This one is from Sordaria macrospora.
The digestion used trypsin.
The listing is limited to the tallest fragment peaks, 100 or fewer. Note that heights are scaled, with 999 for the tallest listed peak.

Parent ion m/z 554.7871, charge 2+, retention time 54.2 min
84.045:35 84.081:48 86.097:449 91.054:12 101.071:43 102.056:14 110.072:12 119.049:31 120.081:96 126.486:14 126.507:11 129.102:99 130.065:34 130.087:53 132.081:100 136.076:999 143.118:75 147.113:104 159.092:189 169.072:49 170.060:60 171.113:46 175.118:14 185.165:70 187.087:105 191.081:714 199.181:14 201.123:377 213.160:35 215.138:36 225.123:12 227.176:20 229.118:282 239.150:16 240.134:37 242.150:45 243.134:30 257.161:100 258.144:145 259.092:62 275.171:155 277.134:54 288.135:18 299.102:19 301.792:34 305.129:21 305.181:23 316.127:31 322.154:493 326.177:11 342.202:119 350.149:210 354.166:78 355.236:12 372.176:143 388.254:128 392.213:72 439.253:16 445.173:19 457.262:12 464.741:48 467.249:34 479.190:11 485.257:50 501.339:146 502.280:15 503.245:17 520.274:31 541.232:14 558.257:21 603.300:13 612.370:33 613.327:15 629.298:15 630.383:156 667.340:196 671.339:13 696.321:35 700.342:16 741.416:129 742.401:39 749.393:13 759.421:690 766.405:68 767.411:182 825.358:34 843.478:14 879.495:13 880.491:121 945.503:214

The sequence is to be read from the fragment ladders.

With m/z 554.7871 and charge 2+, the precursor has a neutral mass of 1107.560 Da.

Starting from water plus a proton (19.018), the y series reads from the C-terminus:
y1 147.113: +128.095 = K
y2 275.171: +128.058 = Q
y3 388.254: +113.083 = L/I
y4 501.339: +113.085 = L/I
y5 630.383: +129.044 = E
y6 759.421: +129.038 = E
y7 945.503: +186.082 = W
Taking the last y ion from MH+ leaves 163.06 = Y

The b series goes from the N-terminus, and its starting value is a proton (1.007):
b2 350.149: +349.142 = a gap that fits W + Y (order open)
b3 479.190: +129.041 = E

Result: YWEELLQK, 1107.560 Da (calculated). The steps do not tell L from I, so the letters chosen there are not shown by the ladders.

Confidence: firm
What each peak is: imm(E-H2O) at 84.05, imm(K-NH3) at 84.08, imm(L/I) at 86.10, imm(Q) at 101.07, imm(E) at 102.06, y_1-H2O at 129.10, y_1-NH3 at 130.09, imm(Y) at 136.08, y_1 at 147.11, imm(W) at 159.09, internal LL-CO at 199.18, internal EL-CO at 215.14, internal EL-H2O at 225.12, internal LL at 227.18, internal LQ at 242.15, internal EL at 243.13, y_2-H2O at 257.16, y_2-NH3 at 258.14, internal EE at 259.09, y_2 at 275.17, internal WE-CO at 288.14, internal WE at 316.13, a_2 at 322.15, b_2 at 350.15, internal EEL-H2O at 354.17, internal LLQ at 355.24, internal EEL at 372.18, y_3 at 388.25, internal WEE at 445.17, y_7-NH3++ at 464.74, b_3 at 479.19, internal EELL at 485.26, y_4 at 501.34, internal WEEL at 558.26, y_5-H2O at 612.37, y_5 at 630.38, y_6-H2O at 741.42, y_6-NH3 at 742.40, y_6 at 759.42, y_7 at 945.50